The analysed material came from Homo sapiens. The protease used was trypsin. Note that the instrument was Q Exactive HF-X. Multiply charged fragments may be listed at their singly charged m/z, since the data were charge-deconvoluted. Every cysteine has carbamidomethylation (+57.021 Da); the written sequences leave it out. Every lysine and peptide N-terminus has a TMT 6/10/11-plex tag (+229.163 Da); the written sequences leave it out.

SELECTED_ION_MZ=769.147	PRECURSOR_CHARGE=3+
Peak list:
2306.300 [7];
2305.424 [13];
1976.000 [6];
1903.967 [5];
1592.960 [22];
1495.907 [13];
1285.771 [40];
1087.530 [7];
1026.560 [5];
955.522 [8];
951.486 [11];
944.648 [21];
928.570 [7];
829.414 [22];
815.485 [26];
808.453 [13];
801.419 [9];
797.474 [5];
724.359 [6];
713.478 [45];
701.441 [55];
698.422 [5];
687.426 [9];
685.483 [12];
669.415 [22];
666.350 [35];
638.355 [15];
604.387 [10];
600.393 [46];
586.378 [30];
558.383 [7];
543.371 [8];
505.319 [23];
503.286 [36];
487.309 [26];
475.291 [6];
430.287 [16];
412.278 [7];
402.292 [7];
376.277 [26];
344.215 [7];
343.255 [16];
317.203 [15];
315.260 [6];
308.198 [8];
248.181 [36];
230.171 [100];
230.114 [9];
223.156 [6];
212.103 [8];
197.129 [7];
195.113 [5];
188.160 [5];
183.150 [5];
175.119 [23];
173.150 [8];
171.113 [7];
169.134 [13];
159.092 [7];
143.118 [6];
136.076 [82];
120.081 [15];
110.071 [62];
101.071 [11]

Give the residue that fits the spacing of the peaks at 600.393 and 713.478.
Gap: 113.085 | Match: leucine or isoleucine (L/I) | Residue mass: 113.084

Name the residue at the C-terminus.
Arginine, R.

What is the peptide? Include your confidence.
SILGLPPLPEDSIKVIR, almost certain, 99%

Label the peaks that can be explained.
- 175.12: y1
- 944.65: y6
- 1285.77: y9
- 1495.91: y11
- 1592.96: y12
- 317.20: b1
- 430.29: b2
- 543.37: b3
- 600.39: b4
- 713.48: b5
- 412.28: b2-H2O
- 402.29: a2
- 685.48: a5
- 2305.42: prec
- 308.20: internal-LPP
- 558.38: internal-SIK
- 230.17: whole tag

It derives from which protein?
Striatin-interacting protein 1 (STRIP1, Q5VSL9), residues 313 to 329.

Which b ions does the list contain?
b1, b2, b3, b4 and b5.

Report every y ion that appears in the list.
y1, y6, y9, y11 and y12.